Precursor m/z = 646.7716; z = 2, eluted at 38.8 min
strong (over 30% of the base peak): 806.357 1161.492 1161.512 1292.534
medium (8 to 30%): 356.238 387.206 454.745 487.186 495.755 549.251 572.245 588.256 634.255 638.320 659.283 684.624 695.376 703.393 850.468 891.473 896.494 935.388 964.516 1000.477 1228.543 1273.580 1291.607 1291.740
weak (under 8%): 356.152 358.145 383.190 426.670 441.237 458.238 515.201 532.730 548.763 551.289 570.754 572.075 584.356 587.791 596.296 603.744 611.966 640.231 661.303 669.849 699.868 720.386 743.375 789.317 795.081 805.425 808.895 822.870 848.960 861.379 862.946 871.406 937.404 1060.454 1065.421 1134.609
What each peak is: 358.145: b3+, 487.186: b4+, 532.730: y8++, 572.245: y9-H2O++, 588.256: y4+, 634.255: b5+, 659.283: y5+, 789.317: y6-NH3+, 806.357: y6+, 871.406: y7-CH4SO+, 935.388: y7+, 1161.492: y9+, 1292.534: p+
Peptide: MPEEFAMYM[Oxidation]K (prob. 60%); alternatively MPEEFAM[Oxidation]YMK (prob. 40%)
Measured neutral mass: 1291.529 Da

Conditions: The specimen is from Chryseobacterium nematophagum. Sample details: material: culture supernatant (secreted proteins); genotype: wild type; time: overnight culture; extract: TCA precipitation. Digestion was done with trypsin. Acquisition was done on timsTOF HT.